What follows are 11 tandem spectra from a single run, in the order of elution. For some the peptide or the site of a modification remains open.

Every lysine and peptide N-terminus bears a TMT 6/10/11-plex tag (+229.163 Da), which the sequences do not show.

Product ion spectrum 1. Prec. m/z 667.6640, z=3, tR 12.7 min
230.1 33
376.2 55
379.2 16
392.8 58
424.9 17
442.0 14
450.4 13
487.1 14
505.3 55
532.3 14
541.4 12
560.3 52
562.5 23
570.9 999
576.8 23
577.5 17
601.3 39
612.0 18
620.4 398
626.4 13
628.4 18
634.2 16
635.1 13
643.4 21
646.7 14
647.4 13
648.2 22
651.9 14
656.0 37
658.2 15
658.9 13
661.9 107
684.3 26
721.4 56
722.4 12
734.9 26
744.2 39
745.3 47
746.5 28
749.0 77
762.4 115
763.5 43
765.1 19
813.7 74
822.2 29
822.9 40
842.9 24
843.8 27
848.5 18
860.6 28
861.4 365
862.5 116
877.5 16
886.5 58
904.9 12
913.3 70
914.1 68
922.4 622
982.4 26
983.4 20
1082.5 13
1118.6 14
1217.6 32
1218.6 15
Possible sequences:
- SNESVDIQDQEEK plus a sodium ion in place of a proton (+21.982 Da), site not determined - 0.90
Protein: Telomere-associated protein RIF1 (RIF1, Q5UIP0)
Location: 1576-1588
Marked peaks: {"570.9": "y7++", "620.4": "b9++", "861.4": "b6+", "862.5": "b6+ isotope", "762.4": "y4+", "661.9": "p-H2O+++", "749.0": "b11++", "721.4": "y10++", "505.3": "y2+", "376.2": "y1+", "560.3": "b3+", "745.3": "y4-NH3+", "763.5": "y4+ isotope", "684.3": "b10++", "842.9": "y12++"}

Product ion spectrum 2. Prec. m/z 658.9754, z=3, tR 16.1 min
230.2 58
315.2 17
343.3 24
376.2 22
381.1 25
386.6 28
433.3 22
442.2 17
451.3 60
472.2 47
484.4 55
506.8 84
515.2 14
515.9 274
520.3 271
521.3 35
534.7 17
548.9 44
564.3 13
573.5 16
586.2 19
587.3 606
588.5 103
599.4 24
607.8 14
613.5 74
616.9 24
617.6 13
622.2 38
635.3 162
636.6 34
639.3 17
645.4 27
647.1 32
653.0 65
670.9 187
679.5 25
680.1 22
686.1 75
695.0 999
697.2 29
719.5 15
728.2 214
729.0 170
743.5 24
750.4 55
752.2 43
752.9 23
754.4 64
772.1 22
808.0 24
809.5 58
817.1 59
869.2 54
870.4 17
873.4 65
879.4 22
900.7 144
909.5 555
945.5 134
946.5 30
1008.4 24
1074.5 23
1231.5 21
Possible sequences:
- IEDVGSDEEDDSGK, carrying a sodium ion in place of a proton (+21.982 Da) at an undetermined site - 0.90
Marked peaks: {"695.0": "y11++", "587.3": "b3+", "515.9": "y7++", "520.3": "y3+", "728.2": "b11++", "670.9": "b10++", "635.3": "y4+", "945.5": "b7+", "506.8": "y7-H2O++", "451.3": "y6++", "472.2": "b2+", "521.3": "y3+ isotope", "946.5": "b7+ isotope", "386.6": "y5++", "645.4": "y10++", "343.3": "b1+", "616.9": "y9++", "1074.5": "b8+", "433.3": "y2+", "376.2": "y1+", "315.2": "a1+"}

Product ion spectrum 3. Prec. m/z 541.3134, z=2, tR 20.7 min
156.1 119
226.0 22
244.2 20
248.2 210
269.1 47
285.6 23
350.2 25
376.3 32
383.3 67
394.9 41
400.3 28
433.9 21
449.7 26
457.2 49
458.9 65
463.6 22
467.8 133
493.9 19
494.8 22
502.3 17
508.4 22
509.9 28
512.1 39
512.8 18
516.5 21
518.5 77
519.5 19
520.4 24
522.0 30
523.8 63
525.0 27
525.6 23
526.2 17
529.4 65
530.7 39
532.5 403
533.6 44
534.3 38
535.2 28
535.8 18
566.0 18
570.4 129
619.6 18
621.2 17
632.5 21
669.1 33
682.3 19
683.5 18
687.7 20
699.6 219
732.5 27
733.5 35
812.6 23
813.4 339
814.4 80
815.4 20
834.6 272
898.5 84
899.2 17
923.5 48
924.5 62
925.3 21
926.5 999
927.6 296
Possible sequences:
- GIGIENIH - 0.99
Bond coverage: 6 of 7
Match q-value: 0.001
Marked peaks: {"926.5": "b7+", "532.5": "p-H2O++", "813.4": "b6+", "927.6": "b7+ isotope", "699.6": "b5+", "570.4": "b4+", "156.1": "y1+", "898.5": "a7+", "814.4": "b6+ isotope", "383.3": "y3+", "457.2": "b3+", "269.1": "y2+", "512.1": "y4+", "400.3": "b2+"}

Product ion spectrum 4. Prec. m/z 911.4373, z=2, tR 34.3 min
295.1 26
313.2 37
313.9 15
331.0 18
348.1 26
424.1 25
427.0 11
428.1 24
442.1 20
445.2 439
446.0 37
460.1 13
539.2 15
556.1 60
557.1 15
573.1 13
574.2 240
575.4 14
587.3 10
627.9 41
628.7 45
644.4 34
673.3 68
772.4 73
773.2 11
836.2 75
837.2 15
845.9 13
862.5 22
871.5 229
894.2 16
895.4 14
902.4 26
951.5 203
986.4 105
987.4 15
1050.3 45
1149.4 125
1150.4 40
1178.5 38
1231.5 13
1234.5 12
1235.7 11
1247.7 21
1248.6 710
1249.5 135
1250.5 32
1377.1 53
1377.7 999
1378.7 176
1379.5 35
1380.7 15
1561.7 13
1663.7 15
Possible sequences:
- DDIAQVDYVEPSQN - 0.99
Bond coverage: 9 of 13
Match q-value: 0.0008
Protein: Transcription elongation factor SPT5 (SUPT5H, O00267)
Location: 288-301
Marked peaks: {"1377.7": "b10+", "1248.6": "b9+", "445.2": "y4+", "574.2": "y5+", "871.5": "b6+", "951.5": "y8+", "1378.7": "b10+ isotope", "1149.4": "b8+", "986.4": "b7+", "836.2": "y7+", "772.4": "b5+", "673.3": "y6+", "1050.3": "y9+", "1150.4": "b8+ isotope", "1178.5": "y10+", "446.0": "y4+ isotope", "644.4": "b4+", "902.4": "p-H2O++", "348.1": "y3+", "428.1": "y4-NH3+", "442.1": "b2-H2O+", "837.2": "y7+ isotope", "987.4": "b7+ isotope", "575.4": "y5+ isotope", "1561.7": "b12+", "773.2": "b5+ isotope"}

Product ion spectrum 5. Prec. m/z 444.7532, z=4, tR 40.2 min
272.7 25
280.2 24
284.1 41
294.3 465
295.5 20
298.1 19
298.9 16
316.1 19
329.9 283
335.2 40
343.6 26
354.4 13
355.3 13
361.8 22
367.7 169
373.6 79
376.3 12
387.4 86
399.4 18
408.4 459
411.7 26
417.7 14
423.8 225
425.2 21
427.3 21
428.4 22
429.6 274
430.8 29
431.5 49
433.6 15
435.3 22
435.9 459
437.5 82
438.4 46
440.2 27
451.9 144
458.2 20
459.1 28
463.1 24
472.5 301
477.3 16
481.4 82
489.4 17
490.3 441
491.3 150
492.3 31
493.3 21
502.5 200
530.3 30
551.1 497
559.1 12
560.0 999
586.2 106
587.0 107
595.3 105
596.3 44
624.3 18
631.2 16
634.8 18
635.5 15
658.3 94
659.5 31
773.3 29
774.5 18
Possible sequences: no peptide assigned

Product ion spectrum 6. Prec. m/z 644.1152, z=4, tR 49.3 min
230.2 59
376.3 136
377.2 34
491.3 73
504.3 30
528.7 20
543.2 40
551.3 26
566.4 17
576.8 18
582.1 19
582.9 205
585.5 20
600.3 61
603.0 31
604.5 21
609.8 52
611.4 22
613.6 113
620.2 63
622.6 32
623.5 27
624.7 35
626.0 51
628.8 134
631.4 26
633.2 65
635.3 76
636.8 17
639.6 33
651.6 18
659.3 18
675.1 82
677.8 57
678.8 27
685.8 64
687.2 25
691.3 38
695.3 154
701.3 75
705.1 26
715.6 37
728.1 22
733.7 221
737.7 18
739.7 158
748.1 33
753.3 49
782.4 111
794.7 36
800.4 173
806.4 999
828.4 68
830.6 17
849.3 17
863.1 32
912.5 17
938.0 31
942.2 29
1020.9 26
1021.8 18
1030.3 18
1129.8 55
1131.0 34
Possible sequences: unassigned

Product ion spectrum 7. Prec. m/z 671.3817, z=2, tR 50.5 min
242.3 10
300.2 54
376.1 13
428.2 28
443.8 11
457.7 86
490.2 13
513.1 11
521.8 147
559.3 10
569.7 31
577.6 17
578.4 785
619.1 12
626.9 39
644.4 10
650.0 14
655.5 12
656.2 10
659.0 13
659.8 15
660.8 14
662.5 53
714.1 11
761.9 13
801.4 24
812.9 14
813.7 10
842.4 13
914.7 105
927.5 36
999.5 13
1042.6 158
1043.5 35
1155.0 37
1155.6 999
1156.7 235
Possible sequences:
- SLEQNIQLPA - 0.99
Bond coverage: 4 of 9
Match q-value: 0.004
Protein: DNA replication licensing factor MCM7 (MCM7, P33993)
Location: 500-509
Marked peaks: {"1155.6": "b8+", "1156.7": "b8+ isotope", "1042.6": "b7+", "914.7": "b6+", "300.2": "y3+", "662.5": "p-H2O++", "1043.5": "b7+ isotope", "428.2": "y4+", "801.4": "b5+"}

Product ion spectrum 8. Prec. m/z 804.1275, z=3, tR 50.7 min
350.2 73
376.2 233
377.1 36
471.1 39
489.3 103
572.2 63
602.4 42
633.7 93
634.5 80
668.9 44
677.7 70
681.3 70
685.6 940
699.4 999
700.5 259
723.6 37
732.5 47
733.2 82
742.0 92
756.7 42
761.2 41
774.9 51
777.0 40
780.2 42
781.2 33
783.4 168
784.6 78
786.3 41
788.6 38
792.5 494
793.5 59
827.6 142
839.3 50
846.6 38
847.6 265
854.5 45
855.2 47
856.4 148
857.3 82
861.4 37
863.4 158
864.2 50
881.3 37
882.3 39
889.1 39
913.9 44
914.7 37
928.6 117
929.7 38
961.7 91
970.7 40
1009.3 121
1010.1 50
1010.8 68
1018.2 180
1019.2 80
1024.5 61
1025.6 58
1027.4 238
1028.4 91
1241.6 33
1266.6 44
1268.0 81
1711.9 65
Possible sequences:
- IQTLPN(deam)QNQSQTQPLLK - 0.40
- IQTLPNQN(deam)QSQTQPLLK - 0.35
- IQTLPNQ(deam)NQSQTQPLLK - 0.10
- IQTLPNQNQ(deam)SQTQPLLK - 0.05
Protein: Cell division cycle and apoptosis regulator protein 1 (CCAR1, Q8IX12)
Location: 205-221
Marked peaks (best match): {"699.4": "y4+", "685.6": "b4+", "792.5": "b12++", "847.6": "b13-H2O++", "700.5": "y4+ isotope", "376.2": "y1+", "1018.2": "b16++", "783.4": "b12-H2O++", "863.4": "y13++", "856.4": "b13++", "827.6": "y5+", "1009.3": "b16-H2O++", "928.6": "y6+", "489.3": "y2+", "742.0": "b11++", "961.7": "b15++ or y15-H2O++", "350.2": "y4++", "1711.9": "b13+", "854.5": "y13-H2O++", "668.9": "b10-H2O++", "602.4": "y3+", "970.7": "y15++", "929.7": "y6+ isotope", "377.1": "y1+ isotope"}

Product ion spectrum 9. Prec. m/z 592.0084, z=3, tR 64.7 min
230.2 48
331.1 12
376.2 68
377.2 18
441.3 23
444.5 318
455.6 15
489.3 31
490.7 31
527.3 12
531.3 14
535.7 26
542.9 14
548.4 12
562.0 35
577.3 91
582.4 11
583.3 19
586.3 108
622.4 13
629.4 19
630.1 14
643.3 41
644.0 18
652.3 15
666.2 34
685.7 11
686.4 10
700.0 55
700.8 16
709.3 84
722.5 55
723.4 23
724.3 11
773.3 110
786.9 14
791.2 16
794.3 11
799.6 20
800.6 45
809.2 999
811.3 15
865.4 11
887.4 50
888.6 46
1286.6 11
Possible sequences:
- TLSVQEAAAYLK with a sodium ion in place of a proton (+21.982 Da); the site is not settled - 0.90
Protein: Inner nuclear membrane protein Man1 (LEMD3, Q9Y2U8)
Location: 554-565
Marked peaks: {"444.5": "b2+", "586.3": "p-H2O+++", "376.2": "y1+", "700.0": "b11++", "722.5": "y11++", "643.3": "b10++", "562.0": "b9++", "666.2": "y10++", "489.3": "y2+", "490.7": "b7++", "377.2": "y1+ isotope", "865.4": "y6+"}

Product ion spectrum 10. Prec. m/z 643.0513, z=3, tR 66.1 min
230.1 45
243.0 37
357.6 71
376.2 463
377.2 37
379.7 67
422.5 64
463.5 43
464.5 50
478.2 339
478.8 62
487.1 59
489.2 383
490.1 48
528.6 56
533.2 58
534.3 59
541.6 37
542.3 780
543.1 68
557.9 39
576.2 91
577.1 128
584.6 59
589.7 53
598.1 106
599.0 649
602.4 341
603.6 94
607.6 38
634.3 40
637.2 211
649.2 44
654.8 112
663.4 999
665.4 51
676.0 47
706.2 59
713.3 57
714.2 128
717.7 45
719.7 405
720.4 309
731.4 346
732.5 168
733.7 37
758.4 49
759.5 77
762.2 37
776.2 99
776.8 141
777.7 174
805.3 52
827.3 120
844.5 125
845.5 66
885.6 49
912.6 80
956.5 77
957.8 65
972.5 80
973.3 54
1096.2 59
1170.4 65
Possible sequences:
- AFEHLQQLELIK - 0.99
Bond coverage: 9 of 11
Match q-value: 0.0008
Protein: Origin recognition complex subunit 4 (ORC4, O43929)
Location: 375-386
Marked peaks: {"663.4": "b9++", "542.3": "b7++", "599.0": "b8++", "376.2": "y1+", "719.7": "b10++", "489.2": "y2+", "731.4": "y4+", "602.4": "y3+", "478.2": "b6++", "637.2": "p-H2O+++", "732.5": "y4+ isotope", "776.8": "b11++", "577.1": "b3+", "714.2": "b4+", "844.5": "y5+", "827.3": "b5+", "654.8": "b9-NH3++ or b9-H2O++", "603.6": "y3+ isotope", "972.5": "y6+", "845.5": "y5+ isotope", "490.1": "y2+ isotope", "676.0": "y9++", "377.2": "y1+ isotope"}

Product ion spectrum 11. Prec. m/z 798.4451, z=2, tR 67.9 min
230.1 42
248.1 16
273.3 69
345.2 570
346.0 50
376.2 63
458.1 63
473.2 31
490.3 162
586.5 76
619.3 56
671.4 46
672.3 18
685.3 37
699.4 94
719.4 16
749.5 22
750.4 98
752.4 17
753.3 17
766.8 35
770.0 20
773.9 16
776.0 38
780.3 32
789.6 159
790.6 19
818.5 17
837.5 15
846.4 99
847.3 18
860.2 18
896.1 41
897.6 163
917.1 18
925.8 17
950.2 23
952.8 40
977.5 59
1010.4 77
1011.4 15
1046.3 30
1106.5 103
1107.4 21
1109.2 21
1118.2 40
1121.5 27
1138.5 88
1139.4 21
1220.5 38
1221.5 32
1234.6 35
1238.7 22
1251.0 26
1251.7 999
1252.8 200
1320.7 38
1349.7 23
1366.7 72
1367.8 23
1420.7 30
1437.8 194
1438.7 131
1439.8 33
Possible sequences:
- N(deam)LQLFMENK - 0.99
Bond coverage: 8 of 8
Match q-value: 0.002
Marked peaks: {"1251.7": "y8+", "345.2": "b1+", "1252.8": "y8+ isotope", "897.6": "y5+", "490.3": "y2+", "789.6": "p-H2O++", "1106.5": "b7+", "846.4": "b5+", "750.4": "y4+", "699.4": "b4+", "1138.5": "y7+", "1010.4": "y6+", "586.5": "b3+", "458.1": "b2+", "376.2": "y1+", "977.5": "b6+", "619.3": "y3+", "671.4": "a4+", "1220.5": "b8+", "1234.6": "y8-NH3+", "1221.5": "b8+ isotope", "473.2": "y2-NH3+", "1121.5": "y7-NH3+", "1139.4": "y7+ isotope", "1107.4": "b7+ isotope", "847.3": "b5+ isotope", "1011.4": "y6+ isotope"}

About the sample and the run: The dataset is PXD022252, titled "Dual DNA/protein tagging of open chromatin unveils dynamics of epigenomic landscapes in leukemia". Derived from Homo sapiens. The study introduces iDAPT, a combined transposase/peroxidase method that tags DNA and proteins at accessible chromatin, and uses iDAPT-MS to identify proteins bound to open chromatin. It was applied to human leukemia cell lines, including granulocytic differentiation of acute promyelocytic leukemia cells. Conditions are multiplexed by TMT labelling within each run. Sample conditions: material: nuclear lysate; extract: streptavidin enrichment of biotin-tagged chromatin proteins. enzyme=trypsin. How were the spectra acquired? On LTQ Orbitrap, using CID. Fragment tolerance: 0.5 m/z.